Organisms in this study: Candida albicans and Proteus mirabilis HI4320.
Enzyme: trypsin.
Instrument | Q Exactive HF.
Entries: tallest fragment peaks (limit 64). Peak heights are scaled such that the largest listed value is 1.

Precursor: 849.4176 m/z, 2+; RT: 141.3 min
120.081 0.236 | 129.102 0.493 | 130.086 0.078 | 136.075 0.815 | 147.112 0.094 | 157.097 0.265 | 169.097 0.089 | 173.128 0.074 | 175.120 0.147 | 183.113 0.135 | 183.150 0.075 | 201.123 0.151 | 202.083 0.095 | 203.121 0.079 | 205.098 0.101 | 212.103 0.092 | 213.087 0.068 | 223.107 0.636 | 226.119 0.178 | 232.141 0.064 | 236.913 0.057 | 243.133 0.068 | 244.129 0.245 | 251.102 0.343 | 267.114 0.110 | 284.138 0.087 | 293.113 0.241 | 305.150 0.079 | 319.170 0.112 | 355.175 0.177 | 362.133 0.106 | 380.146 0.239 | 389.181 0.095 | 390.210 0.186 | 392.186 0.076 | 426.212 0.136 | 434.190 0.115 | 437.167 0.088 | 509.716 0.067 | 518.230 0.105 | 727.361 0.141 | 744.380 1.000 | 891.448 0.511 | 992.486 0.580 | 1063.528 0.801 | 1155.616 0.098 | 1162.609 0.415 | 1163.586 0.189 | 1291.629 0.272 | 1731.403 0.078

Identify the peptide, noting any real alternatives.
1. GVSYEVATFPWAASGR, probability 99%

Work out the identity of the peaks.
mz,ion
175.12,y1
232.14,y2
319.17,y3
390.21,y4
744.38,y7
891.45,y8
992.49,y9
1063.53,y10
1162.61,y11
1291.63,y12
157.10,b2
244.13,b3
727.36,y7-NH3
226.12,b3-H2O
389.18,b4-H2O
518.23,b5-H2O
129.10,a2
223.11,int(SY-CO)
251.10,int(SY)
284.14,int(PW)
293.11,int(YE)
355.18,int(PWA)
362.13,int(SYE-H2O)
380.15,int(SYE)
426.21,int(PWAA)
120.08,immonium F
136.08,immonium Y